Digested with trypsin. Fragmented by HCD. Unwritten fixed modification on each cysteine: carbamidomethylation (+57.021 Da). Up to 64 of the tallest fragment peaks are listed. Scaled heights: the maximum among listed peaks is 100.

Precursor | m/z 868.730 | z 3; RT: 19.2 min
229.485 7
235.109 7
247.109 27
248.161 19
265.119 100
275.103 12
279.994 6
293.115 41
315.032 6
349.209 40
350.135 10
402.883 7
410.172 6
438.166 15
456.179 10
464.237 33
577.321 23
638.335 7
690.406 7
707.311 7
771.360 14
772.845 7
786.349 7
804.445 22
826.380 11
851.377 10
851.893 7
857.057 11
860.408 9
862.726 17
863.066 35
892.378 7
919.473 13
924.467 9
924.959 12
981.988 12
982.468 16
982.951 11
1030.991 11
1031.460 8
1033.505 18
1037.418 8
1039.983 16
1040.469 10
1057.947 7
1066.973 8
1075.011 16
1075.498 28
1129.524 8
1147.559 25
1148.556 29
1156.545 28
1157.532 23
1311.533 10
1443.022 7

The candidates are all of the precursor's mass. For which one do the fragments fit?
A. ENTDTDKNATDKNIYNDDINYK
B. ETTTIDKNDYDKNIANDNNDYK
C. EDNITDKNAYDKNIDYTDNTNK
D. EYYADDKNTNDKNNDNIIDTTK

Choose D, EYYADDKNTNDKNNDNIIDTTK. The b and y ion matches total 1 for A, 2 for B, 1 for C and 18 for D.

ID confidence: very strong, 99%
Explained peaks:
mz,ion
235.11,internal YA
248.16,y(2)
265.12,a(2)
275.10,b(2)-H2O
293.12,b(2)
349.21,y(3)
350.14,internal YAD
438.17,b(3)-H2O
456.18,b(3)
464.24,y(4)
577.32,y(5)
638.34,y(11)++
690.41,y(6)
771.36,y(20)+++
786.35,b(13)++
804.45,y(7)
851.89,y(15)-NH3++
860.41,y(15)++
862.73,p-H2O+++
863.07,p-NH3+++
919.47,y(8)
924.47,y(16)++
981.99,y(17)++
1030.99,y(18)-NH3++
1033.51,y(9)
1075.01,y(19)++
1147.56,y(10)
1148.56,y(10) isotope
1156.55,y(20)++
1311.53,b(11)-H2O